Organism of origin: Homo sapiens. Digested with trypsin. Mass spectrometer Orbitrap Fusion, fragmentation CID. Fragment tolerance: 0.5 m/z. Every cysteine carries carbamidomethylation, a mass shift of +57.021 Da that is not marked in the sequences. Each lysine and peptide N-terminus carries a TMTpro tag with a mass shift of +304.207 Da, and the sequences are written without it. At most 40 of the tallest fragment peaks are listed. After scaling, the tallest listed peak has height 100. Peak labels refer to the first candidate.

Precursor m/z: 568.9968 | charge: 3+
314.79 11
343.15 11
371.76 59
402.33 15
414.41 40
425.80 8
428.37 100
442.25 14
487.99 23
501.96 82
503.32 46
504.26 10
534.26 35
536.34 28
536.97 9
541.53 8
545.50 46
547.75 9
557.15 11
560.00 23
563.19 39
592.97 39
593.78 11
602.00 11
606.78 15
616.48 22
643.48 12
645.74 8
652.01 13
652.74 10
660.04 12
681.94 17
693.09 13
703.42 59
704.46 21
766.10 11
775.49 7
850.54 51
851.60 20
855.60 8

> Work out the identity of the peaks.
y3+ = 402.33, y4+ = 503.32, y5+ = 616.48, y6+ = 703.42, y7+ = 850.54, y7++ = 425.80, b1+ = 442.25, b2+ = 541.53, b3++ = 314.79, b5++ = 371.76, b6+ = 855.60, b6++ = 428.37, b7++ = 501.96, b8++ = 545.50, b9++ = 602.00, b10++ = 652.74, b12++ = 766.10, b8-H2O++ = 536.34, b9-H2O++ = 592.97, b10-H2O++ = 643.48, b11-H2O++ = 693.09, a1+ = 414.41, b4++ or y6-H2O++ = 343.15, precursor-H2O+++ = 563.19, y4+ 13C = 504.26, y6+ 13C = 704.46, y7+ 13C = 851.60

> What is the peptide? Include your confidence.
1. HVSGGLFSLTVQR: 99%

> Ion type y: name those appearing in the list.
y3, y4, y5, y6 and y7.

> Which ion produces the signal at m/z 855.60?
At m/z 855.60 the ion is b6+, which denotes the first 6 residues (HVSGGL), charge 1+.